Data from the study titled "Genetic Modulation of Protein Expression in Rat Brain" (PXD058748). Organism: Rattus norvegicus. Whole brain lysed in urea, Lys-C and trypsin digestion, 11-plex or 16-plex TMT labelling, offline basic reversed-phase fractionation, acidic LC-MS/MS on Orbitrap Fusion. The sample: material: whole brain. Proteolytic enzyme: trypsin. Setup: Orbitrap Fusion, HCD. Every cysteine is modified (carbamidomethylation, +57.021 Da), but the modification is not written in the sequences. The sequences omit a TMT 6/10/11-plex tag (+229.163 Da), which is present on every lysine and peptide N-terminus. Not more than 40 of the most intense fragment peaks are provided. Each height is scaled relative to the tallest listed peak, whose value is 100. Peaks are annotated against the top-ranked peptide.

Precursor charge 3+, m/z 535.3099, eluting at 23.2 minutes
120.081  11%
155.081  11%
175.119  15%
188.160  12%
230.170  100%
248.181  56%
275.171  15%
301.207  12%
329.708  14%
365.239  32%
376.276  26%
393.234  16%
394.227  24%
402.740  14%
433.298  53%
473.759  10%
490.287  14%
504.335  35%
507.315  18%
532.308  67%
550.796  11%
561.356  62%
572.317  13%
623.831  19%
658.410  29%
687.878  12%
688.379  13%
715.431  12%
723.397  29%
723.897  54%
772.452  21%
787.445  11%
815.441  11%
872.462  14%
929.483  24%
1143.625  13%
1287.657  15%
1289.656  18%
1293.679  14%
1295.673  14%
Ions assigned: 155.08 internal-GP, 230.17 cleaved tag, 275.17 b2++, 329.71 y5++, 365.24 a1, 376.28 y1, 393.23 b1, 433.30 y2, 473.76 b6++, 504.34 y3, 532.31 b2-NH3, 550.80 b8++, 561.36 y4, 658.41 y5, 715.43 y6, 772.45 y7, 815.44 b4-NH3, 872.46 b5-NH3, 929.48 b6-NH3
Candidates:
  YRPWGGPGAGK (prob. 0.99)
Elemental formula: C69[13C]8H116N18[15N]2O17; Calculated monoisotopic mass: 1602.9036 Da; Matched intensity: 58%; Protein: Protein phosphatase 1, regulatory subunit 3F (Ppp1r3f, A0A8I6AHW4); Residues: 54-64; Organism: Rattus norvegicus; Neutral mass: 1602.908 Da